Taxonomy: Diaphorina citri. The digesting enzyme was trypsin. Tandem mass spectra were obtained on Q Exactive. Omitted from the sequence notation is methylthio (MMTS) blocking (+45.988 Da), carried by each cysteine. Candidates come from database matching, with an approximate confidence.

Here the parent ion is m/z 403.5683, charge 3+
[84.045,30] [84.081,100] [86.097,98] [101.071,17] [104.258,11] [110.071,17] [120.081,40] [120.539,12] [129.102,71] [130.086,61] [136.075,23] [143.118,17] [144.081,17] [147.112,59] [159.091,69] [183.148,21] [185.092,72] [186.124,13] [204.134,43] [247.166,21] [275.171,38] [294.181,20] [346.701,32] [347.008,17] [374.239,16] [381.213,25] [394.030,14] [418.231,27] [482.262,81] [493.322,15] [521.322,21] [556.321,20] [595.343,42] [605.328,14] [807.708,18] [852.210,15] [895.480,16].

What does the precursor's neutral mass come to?
1207.683 Da; that is (m/z − 1.00728) times 3.

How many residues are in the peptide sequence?
11 residues long.

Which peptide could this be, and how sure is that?
PGRPLWQVAGK
Estimated confidence: 0.99

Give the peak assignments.
imm(K-17) 84.081, imm(L/I) 86.097, y1-18 129.102, imm(W) 159.091, y1-17 130.086, y1 147.112, y2 204.134, y3 275.171, imm(Q-17) 84.045, b7^2 418.231, b5 521.322, y10^2 556.321, imm(Q) 101.071, y4 374.239, a5 493.322, y2-18 186.124